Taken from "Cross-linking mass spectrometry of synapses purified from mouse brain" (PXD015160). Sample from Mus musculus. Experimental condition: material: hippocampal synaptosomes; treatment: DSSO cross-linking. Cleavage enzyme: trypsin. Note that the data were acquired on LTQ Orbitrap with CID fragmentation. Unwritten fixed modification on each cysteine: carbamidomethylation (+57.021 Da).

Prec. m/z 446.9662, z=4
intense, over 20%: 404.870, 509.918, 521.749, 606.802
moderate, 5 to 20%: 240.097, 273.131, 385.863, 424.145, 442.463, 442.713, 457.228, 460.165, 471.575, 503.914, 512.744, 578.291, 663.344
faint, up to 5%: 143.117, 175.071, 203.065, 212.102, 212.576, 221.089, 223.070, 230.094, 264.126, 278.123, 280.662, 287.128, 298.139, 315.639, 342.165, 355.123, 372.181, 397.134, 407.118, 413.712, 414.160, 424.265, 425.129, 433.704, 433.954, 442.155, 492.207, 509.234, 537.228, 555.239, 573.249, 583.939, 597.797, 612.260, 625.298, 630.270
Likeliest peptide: EQDSLGLESHEYHIK
How sure: firm
Also possible: none close
Modified residues: none | Elemental formula: C77H117N21O28 | Theoretical neutral mass: 1783.8377 Da | Mass error: -1.1 ppm | Intensity explained: 81% | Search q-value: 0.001 | Source protein: Plexin-D1 (Plxnd1, Q3UH93) | Protein's organism: Mus musculus | Observed mass: 1783.836 Da
Annotated peaks:
y10++: 606.802
y10+++: 404.870
y8++: 521.749
y13+++: 509.918
y9++: 578.291
b2-H2O: 240.097
y8-H2O++: 512.744
y12+++: 471.575
y7++: 457.228
b4: 460.165
y11++: 663.344
y9+++: 385.863
p-H2O++++: 442.463
p-NH3++++: 442.713
b3-H2O: 355.123
b6: 630.270
b6-H2O: 612.260
b5: 573.249
b4-H2O: 442.155
b5-H2O: 555.239
int(DS): 203.065
y10-H2O++: 597.797
y4++: 280.662
y6++: 413.712
int(DS-CO): 175.071